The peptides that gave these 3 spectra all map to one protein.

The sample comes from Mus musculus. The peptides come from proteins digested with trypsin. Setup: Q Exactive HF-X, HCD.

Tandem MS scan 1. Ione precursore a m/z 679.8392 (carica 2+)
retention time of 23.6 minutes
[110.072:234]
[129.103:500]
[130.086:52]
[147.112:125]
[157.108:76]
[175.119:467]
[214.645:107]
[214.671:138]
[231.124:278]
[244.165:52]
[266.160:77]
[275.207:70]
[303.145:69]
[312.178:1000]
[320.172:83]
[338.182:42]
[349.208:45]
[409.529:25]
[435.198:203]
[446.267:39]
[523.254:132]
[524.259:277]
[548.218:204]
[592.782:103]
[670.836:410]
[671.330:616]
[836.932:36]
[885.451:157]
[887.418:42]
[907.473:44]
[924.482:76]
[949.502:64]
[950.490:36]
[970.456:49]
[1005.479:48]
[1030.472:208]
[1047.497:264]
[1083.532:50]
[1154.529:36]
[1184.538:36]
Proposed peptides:
- YRDFPRPDHR	confident
Annotated peaks:
[110.072:234] imm H
[129.103:500] unassigned
[130.086:52] unassigned
[147.112:125] unassigned
[157.108:76] y1-H2O
[175.119:467] y1
[214.645:107] unassigned
[214.671:138] unassigned
[231.124:278] unassigned
[244.165:52] unassigned
[266.160:77] unassigned
[275.207:70] unassigned
[303.145:69] b2-NH3
[312.178:1000] y2
[320.172:83] b2
[338.182:42] unassigned
[349.208:45] unassigned
[409.529:25] unassigned
[435.198:203] b3
[446.267:39] unassigned
[523.254:132] unassigned
[524.259:277] y4
[548.218:204] unassigned
[592.782:103] b9++
[670.836:410] p-H2O++
[671.330:616] p-NH3++
[836.932:36] unassigned
[885.451:157] unassigned
[887.418:42] unassigned
[907.473:44] unassigned
[924.482:76] y7
[949.502:64] unassigned
[950.490:36] unassigned
[970.456:49] unassigned
[1005.479:48] unassigned
[1030.472:208] b8-NH3
[1047.497:264] b8
[1083.532:50] unassigned
[1154.529:36] unassigned
[1184.538:36] unassigned

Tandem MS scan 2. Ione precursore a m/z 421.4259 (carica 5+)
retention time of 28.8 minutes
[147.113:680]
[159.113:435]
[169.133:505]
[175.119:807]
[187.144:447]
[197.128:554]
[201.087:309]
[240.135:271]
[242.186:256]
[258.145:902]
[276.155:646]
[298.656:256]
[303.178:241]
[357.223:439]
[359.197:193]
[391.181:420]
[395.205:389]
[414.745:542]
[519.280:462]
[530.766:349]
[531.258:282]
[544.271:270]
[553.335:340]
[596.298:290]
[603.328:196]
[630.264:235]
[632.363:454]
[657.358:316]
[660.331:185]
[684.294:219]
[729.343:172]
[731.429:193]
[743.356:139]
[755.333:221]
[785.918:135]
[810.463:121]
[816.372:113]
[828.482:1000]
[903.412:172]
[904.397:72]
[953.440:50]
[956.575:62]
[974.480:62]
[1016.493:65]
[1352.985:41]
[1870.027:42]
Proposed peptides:
- MSSVKEEQDIKPVIKDEK	confident
Annotated peaks:
[147.113:680] y1
[159.113:435] unassigned
[169.133:505] int(PV-CO)
[175.119:807] unassigned
[187.144:447] unassigned
[197.128:554] int(PV)
[201.087:309] unassigned
[240.135:271] unassigned
[242.186:256] int(IK)
[258.145:902] y2-H2O
[276.155:646] y2
[298.656:256] unassigned
[303.178:241] unassigned
[357.223:439] y9+++
[359.197:193] unassigned
[391.181:420] y3
[395.205:389] unassigned
[414.745:542] y7++
[519.280:462] y4
[530.766:349] unassigned
[531.258:282] unassigned
[544.271:270] unassigned
[553.335:340] int(PVIKD)
[596.298:290] unassigned
[603.328:196] unassigned
[630.264:235] unassigned
[632.363:454] y5
[657.358:316] unassigned
[660.331:185] unassigned
[684.294:219] unassigned
[729.343:172] unassigned
[731.429:193] y6
[743.356:139] unassigned
[755.333:221] unassigned
[785.918:135] y13++
[810.463:121] y7-H2O
[816.372:113] unassigned
[828.482:1000] y7
[903.412:172] unassigned
[904.397:72] unassigned
[953.440:50] unassigned
[956.575:62] y8
[974.480:62] unassigned
[1016.493:65] unassigned
[1352.985:41] unassigned
[1870.027:42] unassigned

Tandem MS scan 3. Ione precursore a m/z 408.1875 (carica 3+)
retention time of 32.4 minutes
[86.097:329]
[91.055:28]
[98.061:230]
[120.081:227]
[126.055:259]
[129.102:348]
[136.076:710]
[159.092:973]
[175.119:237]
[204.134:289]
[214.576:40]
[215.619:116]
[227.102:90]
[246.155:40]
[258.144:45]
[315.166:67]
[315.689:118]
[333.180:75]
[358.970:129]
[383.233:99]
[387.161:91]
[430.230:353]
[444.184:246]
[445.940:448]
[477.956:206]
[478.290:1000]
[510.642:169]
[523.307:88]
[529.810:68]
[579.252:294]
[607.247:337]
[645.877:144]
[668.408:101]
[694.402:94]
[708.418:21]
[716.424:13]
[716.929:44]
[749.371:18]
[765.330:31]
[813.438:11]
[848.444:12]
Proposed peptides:
- RDDGYWPEGK	confident
Annotated peaks:
[86.097:329] unassigned
[91.055:28] unassigned
[98.061:230] unassigned
[120.081:227] unassigned
[126.055:259] unassigned
[129.102:348] y1-H2O
[136.076:710] imm Y
[159.092:973] imm W
[175.119:237] unassigned
[204.134:289] y2
[214.576:40] unassigned
[215.619:116] y4++
[227.102:90] unassigned
[246.155:40] unassigned
[258.144:45] unassigned
[315.166:67] y3-H2O
[315.689:118] unassigned
[333.180:75] y3
[358.970:129] unassigned
[383.233:99] unassigned
[387.161:91] b3
[430.230:353] y4
[444.184:246] b4
[445.940:448] unassigned
[477.956:206] unassigned
[478.290:1000] unassigned
[510.642:169] unassigned
[523.307:88] unassigned
[529.810:68] unassigned
[579.252:294] a5
[607.247:337] b5
[645.877:144] unassigned
[668.408:101] unassigned
[694.402:94] unassigned
[708.418:21] unassigned
[716.424:13] unassigned
[716.929:44] unassigned
[749.371:18] unassigned
[765.330:31] unassigned
[813.438:11] unassigned
[848.444:12] unassigned

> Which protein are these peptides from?
Scaffold attachment factor B2 (Safb2, Q80YR5).

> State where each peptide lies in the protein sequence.
MSSVKEEQDIKPVIKDEK (425-442), RDDGYWPEGK (780-789), YRDFPRPDHR (797-806).

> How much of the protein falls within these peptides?
4% of the protein: 38 of 991 residues.